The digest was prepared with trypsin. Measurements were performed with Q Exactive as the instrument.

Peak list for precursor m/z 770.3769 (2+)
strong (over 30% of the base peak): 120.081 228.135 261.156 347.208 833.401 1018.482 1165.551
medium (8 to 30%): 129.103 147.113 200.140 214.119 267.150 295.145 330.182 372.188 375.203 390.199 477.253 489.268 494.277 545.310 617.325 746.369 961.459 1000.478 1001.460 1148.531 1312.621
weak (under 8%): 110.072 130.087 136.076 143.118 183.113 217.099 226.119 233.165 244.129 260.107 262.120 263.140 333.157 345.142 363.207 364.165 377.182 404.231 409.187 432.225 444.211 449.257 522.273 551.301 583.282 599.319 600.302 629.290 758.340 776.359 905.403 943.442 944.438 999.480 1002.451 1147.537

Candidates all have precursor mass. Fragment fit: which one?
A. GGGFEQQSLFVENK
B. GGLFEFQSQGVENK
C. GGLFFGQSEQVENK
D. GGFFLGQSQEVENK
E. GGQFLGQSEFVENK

GGLFFGQSEQVENK, labeled C. b and y ions matched in the spectrum: 4 for A, 9 for B, 15 for C, 11 for D and 4 for E.

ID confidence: secure
Peak labels:
ion	m/z
immonium F	120.081
y1-18	129.103
y1-17	130.087
y1	147.113
a3	200.140
b3	228.135
y2-17	244.129
y2	261.156
internal-FF-28	267.150
internal-FF	295.145
internal-FGQ	333.157
internal-QSE	345.142
a4	347.208
y3-18	372.188
b4	375.203
y3	390.199
internal-SEQV	444.211
y4	489.268
a5	494.277
b5	522.273
y10^2+	583.282
y5-18	599.319
y5-17	600.302
y5	617.325
y6	746.369
y7	833.401
y8-18	943.442
y8-17	944.438
y8	961.459
y9-18	1000.478
y9-17	1001.460
y9-17 M+1	1002.451
y9	1018.482
y10-18	1147.537
y10-17	1148.531
y10	1165.551
y11	1312.621